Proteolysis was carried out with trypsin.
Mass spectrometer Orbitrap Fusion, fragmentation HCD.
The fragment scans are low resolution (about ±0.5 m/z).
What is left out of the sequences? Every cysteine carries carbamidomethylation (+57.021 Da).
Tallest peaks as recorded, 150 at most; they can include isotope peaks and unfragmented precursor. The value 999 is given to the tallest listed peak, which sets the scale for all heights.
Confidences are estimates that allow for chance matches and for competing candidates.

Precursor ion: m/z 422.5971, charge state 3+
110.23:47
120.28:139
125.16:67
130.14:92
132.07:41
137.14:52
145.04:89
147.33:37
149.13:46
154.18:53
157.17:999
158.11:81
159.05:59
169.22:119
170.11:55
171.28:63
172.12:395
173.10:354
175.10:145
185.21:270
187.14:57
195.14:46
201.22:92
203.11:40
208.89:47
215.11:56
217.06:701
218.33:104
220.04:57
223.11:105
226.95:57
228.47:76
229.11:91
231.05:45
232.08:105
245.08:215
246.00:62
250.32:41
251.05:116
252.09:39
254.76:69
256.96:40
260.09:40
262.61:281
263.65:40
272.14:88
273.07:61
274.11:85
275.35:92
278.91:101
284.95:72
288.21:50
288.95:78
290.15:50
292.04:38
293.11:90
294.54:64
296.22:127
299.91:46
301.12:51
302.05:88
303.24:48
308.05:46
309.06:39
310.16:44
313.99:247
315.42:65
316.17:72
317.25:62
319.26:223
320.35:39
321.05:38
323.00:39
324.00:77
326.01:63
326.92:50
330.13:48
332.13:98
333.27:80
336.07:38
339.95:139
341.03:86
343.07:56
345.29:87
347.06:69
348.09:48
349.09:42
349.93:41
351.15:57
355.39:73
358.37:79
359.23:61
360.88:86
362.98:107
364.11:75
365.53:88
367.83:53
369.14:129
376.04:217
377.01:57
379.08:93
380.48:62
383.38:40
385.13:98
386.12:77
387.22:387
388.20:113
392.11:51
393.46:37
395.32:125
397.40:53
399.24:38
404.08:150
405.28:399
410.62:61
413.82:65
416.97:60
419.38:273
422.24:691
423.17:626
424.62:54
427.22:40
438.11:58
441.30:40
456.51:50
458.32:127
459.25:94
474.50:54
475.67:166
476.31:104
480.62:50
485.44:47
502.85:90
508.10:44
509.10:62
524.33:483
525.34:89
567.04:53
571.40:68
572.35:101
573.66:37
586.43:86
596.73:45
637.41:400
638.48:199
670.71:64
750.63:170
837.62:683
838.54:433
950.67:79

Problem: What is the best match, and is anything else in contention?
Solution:
1. ALMISLLHLVR: 99%

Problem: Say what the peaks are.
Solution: y1 +R at 175.10 | y2 +V at 274.11 | y3 +L at 387.22 | y4 +H at 524.33 | y5 +L at 637.41 | y5^2 at 319.26 | y6 +L at 750.63 | y6^2 at 376.04 | y6^3 at 251.05 | y7 +S at 837.62 | y7^2 at 419.38 | y8 +I at 950.67 | y8^2 at 475.67 | b2 +AL at 185.21 | b3 +M at 316.17 | a2 at 157.17 | y3 iso1 at 388.20 | y4 iso1 at 525.34 | y5 iso1 at 638.48 | y7 iso1 at 838.54

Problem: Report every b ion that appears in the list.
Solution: b2 and b3.

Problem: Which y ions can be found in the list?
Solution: y1, y2, y3, y4, y5, y6, y7 and y8.